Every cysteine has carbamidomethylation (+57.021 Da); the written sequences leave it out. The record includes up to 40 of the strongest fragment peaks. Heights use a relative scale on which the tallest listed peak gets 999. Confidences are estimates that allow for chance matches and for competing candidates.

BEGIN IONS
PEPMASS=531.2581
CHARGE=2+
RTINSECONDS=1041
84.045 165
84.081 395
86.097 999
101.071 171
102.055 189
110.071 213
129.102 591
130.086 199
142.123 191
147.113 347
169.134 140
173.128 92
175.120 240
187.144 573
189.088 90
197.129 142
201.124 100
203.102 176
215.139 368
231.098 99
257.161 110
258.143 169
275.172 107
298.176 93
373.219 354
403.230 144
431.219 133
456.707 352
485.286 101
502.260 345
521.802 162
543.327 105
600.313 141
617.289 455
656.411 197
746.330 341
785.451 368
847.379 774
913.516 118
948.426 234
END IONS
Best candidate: LTTEDEPTR (very high, 99%)
Formula: C43H72N12O19
Mass error: -1.9 ppm
Intensity explained: 54%
Protein match: Importin N-terminal domain-containing protein (A0A7M7GBH0)
Precursor neutral mass: 1060.502 Da
Residues whose order the peaks leave open: P7-T8
Peak annotations: imm E-H2O at 84.045; imm L/I at 86.097; imm E at 102.055; y1 at 175.120; a2 at 187.144; b2-H2O at 197.129; int. TT at 203.102; b2 at 215.139; int. TE at 231.098; b3-H2O at 298.176; y3 at 373.219; y4 at 502.260; y5 at 617.289; y6 at 746.330; y7 at 847.379; y8 at 948.426

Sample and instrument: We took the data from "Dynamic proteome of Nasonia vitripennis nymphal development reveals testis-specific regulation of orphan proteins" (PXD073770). This one is from Nasonia vitripennis. The peptides come from proteins digested with trypsin. Acquisition was done on Q Exactive HF.